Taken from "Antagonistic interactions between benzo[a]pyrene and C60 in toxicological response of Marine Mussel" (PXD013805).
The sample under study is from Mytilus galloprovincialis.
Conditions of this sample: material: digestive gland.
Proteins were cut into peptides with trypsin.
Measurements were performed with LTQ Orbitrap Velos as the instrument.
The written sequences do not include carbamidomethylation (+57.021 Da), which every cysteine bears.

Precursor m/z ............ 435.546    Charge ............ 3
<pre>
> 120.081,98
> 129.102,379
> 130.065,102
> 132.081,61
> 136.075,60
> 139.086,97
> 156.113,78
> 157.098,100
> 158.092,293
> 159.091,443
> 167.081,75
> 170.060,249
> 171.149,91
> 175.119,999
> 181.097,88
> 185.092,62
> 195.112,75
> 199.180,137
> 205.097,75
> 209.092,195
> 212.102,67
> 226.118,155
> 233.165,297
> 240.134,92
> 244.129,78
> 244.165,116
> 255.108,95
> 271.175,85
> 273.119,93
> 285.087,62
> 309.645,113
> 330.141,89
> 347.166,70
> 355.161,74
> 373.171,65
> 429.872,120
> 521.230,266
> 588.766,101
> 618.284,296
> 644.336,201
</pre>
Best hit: KWDKEPSSGDR 0.99
Formula: C55H85N17O20
Bond coverage: 6 of 10
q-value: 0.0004
Taxon: Mytilus galloprovincialis
Observed mass: 1303.616 Da
Stretches of unproven order: D3-E5, G9-D10
Peak labels:
- int(PS-CO), 157.10
- b_2++, 158.09
- imm. W, 159.09
- int(PS-H2O), 167.08
- y_1, 175.12
- int(PS), 185.09
- y_4-NH3++, 209.09
- int(DK), 244.13
- y_2-NH3, 273.12
- y_6++, 309.65
- y_3-NH3, 330.14
- y_3, 347.17
- int(DKE-H2O), 355.16
- int(DKE), 373.17
- prec-NH3+++, 429.87
- y_5, 521.23
- y_10++, 588.77
- y_6, 618.28